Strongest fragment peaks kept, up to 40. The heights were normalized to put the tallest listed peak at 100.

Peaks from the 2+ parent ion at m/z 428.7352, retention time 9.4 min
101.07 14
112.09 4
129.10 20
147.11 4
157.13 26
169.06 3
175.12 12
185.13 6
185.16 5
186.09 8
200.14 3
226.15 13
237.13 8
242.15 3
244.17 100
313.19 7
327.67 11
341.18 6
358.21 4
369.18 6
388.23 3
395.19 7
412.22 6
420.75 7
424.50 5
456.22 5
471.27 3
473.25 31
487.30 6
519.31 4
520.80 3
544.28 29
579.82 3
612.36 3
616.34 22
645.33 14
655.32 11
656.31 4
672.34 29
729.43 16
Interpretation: ALQAPNSR (prob. 99%)
Modifications: none; Formula: C35H61N13O12; Monoisotopic mass: 855.4563 Da; Intensity explained: 41%; Bond coverage: 4 of 7; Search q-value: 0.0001; Species: Akkermansia muciniphila; Neutral mass: 855.456 Da
Annotated peaks: immonium Q = 101.07; immonium R-NH3 = 112.09; a2 = 157.13; y1 = 175.12; b2 = 185.13; y4^2+ = 237.13; b3 = 313.19; y6-H2O^2+ = 327.67; y4-NH3 = 456.22; y4 = 473.25; y5 = 544.28; y6-NH3 = 655.32; y6 = 672.34

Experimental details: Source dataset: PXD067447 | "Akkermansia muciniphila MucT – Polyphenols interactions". Origin (species): Akkermansia muciniphila ATCC BAA-835. Sample details: strain: MucT (ATCC BAA-835); material: cells; medium: basal medium; treatment: vehicle control; time: 21 h. Protease for the digest: trypsin. Spectra were acquired by HCD fragmentation; the instrument was Orbitrap Exploris 480.